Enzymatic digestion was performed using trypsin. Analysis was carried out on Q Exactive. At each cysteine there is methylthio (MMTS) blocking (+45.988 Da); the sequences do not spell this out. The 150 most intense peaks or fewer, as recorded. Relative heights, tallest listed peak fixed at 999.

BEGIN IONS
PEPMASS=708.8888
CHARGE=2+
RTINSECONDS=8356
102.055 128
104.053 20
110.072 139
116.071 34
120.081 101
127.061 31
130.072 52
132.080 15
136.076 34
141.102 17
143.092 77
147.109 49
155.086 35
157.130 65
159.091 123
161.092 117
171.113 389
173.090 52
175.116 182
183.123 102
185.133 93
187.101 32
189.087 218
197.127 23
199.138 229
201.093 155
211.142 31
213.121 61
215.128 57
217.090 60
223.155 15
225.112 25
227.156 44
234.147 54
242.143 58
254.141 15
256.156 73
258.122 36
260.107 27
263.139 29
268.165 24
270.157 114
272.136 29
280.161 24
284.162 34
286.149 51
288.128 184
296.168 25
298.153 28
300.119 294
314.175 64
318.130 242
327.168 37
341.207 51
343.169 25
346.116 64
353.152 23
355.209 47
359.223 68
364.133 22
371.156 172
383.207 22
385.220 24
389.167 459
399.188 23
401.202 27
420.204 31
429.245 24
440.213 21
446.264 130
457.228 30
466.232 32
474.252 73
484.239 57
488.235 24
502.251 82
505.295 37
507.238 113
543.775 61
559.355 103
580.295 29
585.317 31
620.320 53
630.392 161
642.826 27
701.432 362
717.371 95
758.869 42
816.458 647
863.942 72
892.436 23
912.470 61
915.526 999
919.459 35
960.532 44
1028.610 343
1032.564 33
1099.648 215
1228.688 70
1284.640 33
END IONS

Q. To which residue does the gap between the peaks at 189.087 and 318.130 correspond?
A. Measured gap 129.043 versus residue mass 129.043: a match to glutamate (E).

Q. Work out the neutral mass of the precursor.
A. 1415.763 Da. Working: subtract the proton mass 1.00728 from the m/z, then multiply by 2.

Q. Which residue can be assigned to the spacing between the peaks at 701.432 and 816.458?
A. Gap 115.026: aspartate (D), residue mass 115.027.

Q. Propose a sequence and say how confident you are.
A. TSEAIVDAALSALR
Conf.: 0.99
Close rivals: nothing close

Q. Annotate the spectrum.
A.
102.055  imm E
161.092  a2
175.116  y1
189.087  b2
300.119  b3-H2O
318.130  b3
371.156  b4-H2O
389.167  b4
401.202  internal-SEAI
429.245  y4-NH3
484.239  b5-H2O
502.251  b5
559.355  y5
630.392  y6
701.432  y7
816.458  y8
915.526  y9
1028.610  y10
1099.648  y11
1228.688  y12

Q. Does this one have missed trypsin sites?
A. Missed cleavages: none.